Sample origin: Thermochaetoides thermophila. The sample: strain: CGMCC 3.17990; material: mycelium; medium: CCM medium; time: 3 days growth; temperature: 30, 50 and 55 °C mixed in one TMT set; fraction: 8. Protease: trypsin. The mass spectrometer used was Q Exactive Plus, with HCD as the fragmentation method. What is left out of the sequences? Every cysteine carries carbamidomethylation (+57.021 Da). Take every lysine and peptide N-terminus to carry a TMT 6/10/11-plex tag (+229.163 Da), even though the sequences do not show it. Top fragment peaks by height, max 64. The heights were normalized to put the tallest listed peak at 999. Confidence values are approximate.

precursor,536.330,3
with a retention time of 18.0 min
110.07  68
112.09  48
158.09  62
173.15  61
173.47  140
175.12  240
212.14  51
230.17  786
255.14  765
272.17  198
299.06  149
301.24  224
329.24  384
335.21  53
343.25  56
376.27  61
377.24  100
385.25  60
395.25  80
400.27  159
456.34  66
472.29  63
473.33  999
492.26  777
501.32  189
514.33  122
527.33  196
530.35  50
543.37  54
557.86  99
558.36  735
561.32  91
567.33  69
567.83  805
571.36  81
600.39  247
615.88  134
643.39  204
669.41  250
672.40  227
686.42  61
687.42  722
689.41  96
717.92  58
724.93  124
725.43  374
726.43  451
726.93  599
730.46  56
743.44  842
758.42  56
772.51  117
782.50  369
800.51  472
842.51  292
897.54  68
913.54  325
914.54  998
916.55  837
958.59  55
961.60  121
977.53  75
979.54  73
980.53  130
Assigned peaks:
- 473.33: y2
- 567.83: b6^2
- 230.17: whole tag
- 492.26: b2
- 558.36: y6^2
- 643.39: int(N(+0.98)GLK)
- 615.88: y7^2
- 377.24: b1
- 376.27: y1
First choice: FN(+0.98)GLKDPK, probability 90%
PTMs: deamidation on N2
Backbone bonds with an ion: 4 of 7
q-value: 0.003
Protein: arginine--tRNA ligase (CTHT_0039930, G0S8Q1)
Protein positions: 144-151
Residues the ladder does not order: G3-D6